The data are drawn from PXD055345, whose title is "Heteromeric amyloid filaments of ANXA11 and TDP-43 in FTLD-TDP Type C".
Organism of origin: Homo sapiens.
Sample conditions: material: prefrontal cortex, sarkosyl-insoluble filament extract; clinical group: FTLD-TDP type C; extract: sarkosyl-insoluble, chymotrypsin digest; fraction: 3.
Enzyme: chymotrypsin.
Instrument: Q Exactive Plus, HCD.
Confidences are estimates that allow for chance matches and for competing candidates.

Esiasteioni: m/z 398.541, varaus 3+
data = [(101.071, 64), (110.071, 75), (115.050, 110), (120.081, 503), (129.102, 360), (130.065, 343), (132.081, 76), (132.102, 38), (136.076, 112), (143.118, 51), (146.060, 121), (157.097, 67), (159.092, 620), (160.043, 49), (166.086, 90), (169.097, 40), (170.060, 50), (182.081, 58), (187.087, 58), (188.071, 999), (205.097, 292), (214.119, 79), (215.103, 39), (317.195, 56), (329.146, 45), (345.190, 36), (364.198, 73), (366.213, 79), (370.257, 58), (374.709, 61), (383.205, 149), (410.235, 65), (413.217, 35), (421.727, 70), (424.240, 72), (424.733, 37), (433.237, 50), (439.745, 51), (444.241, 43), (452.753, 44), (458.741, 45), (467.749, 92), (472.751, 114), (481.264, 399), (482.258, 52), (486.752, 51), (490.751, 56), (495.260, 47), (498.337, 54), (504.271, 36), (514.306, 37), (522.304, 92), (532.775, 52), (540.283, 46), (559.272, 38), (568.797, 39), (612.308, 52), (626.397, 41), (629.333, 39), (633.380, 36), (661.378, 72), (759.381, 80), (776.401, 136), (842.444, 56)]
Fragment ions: 101.071 -> imm Q; 115.050 -> b2; 120.081 -> imm F; 159.092 -> imm W; 187.087 -> y1-H2O; 205.097 -> y1; 214.119 -> b3; 329.146 -> b4; 413.217 -> b8-NH3^2; 421.727 -> b8^2; 433.237 -> y6^2; 486.752 -> b9-NH3^2; 490.751 -> y7^2; 495.260 -> b9^2; 514.306 -> int. KRTQ; 540.283 -> y8^2; 568.797 -> y9^2; 842.444 -> b8
Matches:
1) GGVDKRTQFW | 0.99
Modifications: none
Calculated monoisotopic mass: 1192.5989 Da
Explained intensity: 32%
Bond coverage: 6 of 9
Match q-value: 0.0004
Protein's organism: Homo sapiens
Order taken from the database: K5-Q8